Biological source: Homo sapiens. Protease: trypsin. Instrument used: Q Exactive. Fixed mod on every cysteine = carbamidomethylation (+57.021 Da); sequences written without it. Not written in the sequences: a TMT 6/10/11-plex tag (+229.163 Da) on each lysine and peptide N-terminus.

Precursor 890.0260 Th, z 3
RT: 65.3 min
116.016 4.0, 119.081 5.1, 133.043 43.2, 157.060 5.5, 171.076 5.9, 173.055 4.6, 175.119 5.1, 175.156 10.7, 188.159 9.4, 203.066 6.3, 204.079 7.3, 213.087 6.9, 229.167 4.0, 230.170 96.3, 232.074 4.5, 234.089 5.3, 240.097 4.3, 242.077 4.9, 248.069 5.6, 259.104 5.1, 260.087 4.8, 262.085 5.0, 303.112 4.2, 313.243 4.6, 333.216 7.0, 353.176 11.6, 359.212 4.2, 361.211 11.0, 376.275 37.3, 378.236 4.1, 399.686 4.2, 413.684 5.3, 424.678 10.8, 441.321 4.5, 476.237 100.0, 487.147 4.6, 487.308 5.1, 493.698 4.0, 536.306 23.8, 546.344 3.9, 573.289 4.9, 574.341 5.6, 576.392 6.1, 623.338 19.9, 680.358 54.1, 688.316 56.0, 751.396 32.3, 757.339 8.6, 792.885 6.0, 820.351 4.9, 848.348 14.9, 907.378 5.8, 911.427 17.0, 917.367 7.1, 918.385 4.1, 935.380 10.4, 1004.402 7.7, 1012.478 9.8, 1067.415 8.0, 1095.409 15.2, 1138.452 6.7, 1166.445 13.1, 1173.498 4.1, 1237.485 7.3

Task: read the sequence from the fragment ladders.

Given a precursor m/z of 890.0260 and a charge of 3+, the neutral mass equals 2667.056 Da.

y ions in order from the C-terminus, measured from water plus a proton (19.018):
y1 376.275: +357.257 = K(+229.16)
y2 536.306: +160.031 = C(+57.02)
y3 623.338: +87.032 = S
y4 680.358: +57.020 = G
y5 751.396: +71.038 = A
y6 911.427: +160.031 = C(+57.02)
y7 1012.478: +101.051 = T
Interval from the last y ion to the full peptide (MH+): 1655.59 = an unassigned stretch

b ions in order from the N-terminus, measured from a proton (1.007):
b1 361.211: +360.204 = M with the terminal +229.16
b2 476.237: +115.026 = D
b3 573.289: +97.052 = P
b4 688.316: +115.027 = maybe D
b5 848.348: +160.032 = C(+57.02)
b6 935.380: +87.032 = S
b7 1095.409: +160.029 = C(+57.02)
b8 1166.445: +71.036 = A
b9 1237.485: +71.040 = A

Joining the ladders at b 1237.485 and y 1012.478: 419.11 = an unassigned stretch

That gives MDP<gap 115.027>CSCAA<gap 419.11>TCAGSCK; these steps do not settle the rest.

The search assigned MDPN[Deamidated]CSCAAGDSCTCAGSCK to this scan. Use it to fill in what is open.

Gap 115.027 -> N[Deamidated] (115.027)
Gap 419.11 -> GDSC[Carbamidomethyl] (419.111)
Calculated mass 2667.057 Da; observed 2667.056 Da.

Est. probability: 0.99
Peak assignments:
* 133.043 = C(cam) immonium
* 173.055 = internal GD
* 203.066 = internal DS
* 204.079 = internal CA-CO
* 213.087 = internal DP
* 230.170 = tag ion
* 232.074 = internal CA
* 234.089 = internal CT-CO
* 242.077 = internal GDS-H2O
* 248.069 = internal CS
* 260.087 = internal GDS
* 262.085 = internal CT
* 303.112 = internal CAA
* 333.216 = a1
* 361.211 = b1
* 376.275 = y1
* 476.237 = b2
* 536.306 = y2
* 573.289 = b3
* 623.338 = y3
* 680.358 = y4
* 688.316 = b4
* 751.396 = y5
* 820.351 = a5
* 848.348 = b5
* 907.378 = a6
* 911.427 = y6
* 917.367 = b6-H2O
* 935.380 = b6
* 1012.478 = y7
* 1067.415 = a7
* 1095.409 = b7
* 1138.452 = a8
* 1166.445 = b8
* 1237.485 = b9